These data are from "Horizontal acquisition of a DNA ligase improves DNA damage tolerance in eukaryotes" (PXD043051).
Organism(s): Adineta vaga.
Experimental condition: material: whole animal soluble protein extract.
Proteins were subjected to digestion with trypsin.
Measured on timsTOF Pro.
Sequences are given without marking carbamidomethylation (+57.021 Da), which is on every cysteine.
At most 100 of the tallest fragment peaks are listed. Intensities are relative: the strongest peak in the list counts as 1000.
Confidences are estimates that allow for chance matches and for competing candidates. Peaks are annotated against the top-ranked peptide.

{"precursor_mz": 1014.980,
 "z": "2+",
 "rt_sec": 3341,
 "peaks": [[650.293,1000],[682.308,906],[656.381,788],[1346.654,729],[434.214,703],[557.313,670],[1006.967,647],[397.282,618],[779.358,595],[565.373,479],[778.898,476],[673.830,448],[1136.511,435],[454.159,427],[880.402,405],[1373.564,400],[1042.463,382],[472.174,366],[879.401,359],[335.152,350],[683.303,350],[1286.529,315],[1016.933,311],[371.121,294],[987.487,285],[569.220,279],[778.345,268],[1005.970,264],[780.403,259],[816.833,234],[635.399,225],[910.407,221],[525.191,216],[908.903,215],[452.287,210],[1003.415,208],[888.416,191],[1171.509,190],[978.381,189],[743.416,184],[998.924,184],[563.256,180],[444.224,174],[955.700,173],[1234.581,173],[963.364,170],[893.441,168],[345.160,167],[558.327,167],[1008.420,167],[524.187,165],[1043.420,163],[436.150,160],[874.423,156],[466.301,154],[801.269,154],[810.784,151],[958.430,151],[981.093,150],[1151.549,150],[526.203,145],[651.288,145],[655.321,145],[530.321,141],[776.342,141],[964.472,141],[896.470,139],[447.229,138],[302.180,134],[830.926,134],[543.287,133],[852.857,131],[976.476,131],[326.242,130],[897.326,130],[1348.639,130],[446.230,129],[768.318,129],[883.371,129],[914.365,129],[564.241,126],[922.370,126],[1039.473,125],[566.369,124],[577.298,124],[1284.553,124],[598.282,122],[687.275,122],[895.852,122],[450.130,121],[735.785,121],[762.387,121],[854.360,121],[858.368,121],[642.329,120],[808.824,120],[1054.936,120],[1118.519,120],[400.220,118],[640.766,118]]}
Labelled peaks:
335.152,y2 +CR
434.214,y3 +V
563.256,y4 +E
650.293,y5 +S
778.345,y6 +Q
879.401,y7 +T
1042.463,y8 +Y
1171.509,y9 +E
1286.529,y10 +D
1373.564,y11 +S
687.275,y11++
816.833,y13++ +CV
908.903,y15++ +IA
958.430,y16++ +V
326.242,b3 +LVI
397.282,b4 +A
557.313,b5 +C
656.381,b6 +V
743.416,b7 +S
987.487,b9 +DE
1005.970,p-H2O++
345.160,internal-IAC
880.402,y7 13C
Rank 1: LVIACVSDEYTQSEVCR
ID confidence: 99%
Calculated monoisotopic mass: 2027.9292 Da; Explained intensity: 34%; Bonds covered: 15 of 16; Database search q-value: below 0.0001